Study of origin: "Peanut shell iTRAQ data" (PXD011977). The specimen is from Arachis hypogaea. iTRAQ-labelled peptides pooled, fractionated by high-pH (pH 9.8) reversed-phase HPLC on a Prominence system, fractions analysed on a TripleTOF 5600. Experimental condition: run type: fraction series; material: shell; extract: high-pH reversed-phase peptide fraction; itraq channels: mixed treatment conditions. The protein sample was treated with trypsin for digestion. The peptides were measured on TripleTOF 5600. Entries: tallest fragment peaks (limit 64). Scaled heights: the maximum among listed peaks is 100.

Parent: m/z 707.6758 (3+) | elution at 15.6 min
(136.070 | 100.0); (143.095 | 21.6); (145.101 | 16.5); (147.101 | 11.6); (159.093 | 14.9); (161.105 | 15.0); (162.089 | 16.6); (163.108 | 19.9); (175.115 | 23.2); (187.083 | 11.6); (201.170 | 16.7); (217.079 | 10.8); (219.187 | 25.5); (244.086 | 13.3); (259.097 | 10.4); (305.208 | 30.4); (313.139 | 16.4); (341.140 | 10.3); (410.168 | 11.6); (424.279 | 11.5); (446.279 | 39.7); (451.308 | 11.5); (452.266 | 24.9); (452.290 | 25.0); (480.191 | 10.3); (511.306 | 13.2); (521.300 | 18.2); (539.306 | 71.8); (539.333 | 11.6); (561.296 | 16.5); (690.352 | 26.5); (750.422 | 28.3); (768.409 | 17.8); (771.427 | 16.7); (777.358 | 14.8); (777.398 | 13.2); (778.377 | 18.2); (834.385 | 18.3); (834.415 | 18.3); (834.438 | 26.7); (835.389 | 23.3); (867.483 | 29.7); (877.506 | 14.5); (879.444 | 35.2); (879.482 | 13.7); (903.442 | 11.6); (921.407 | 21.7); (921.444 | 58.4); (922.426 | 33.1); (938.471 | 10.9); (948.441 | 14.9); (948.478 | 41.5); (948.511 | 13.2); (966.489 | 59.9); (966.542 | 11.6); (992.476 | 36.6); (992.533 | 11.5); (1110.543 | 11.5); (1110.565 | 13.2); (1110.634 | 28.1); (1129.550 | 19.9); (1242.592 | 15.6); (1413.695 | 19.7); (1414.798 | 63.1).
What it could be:
1. [+304.2054]-FSPGGESYASGSEDGTIR (near certain, 99%)
Mods: an iTRAQ 8-plex tag on the N-terminus; Intensity explained: 40%; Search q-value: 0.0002; Source protein: Serine-threonine kinase receptor-associated protein (Ahy_A01g000403, A0A444WXJ6); Taxon: Arachis hypogaea
Fragment assignments: 446.279 [y4] | 561.296 [y5] | 690.352 [y6] | 834.385 [y8] | 921.444 [y9] | 992.476 [y10] | 1242.592 [y12] | 835.389 [y17++] | 452.290 [b1] | 539.306 [b2] | 750.422 [b5] | 879.444 [b6] | 966.489 [b7] | 1129.550 [b8] | 903.442 [y9-H2O] | 521.300 [b2-H2O] | 948.478 [b7-H2O] | 1413.695 [b12-H2O] | 424.279 [a1]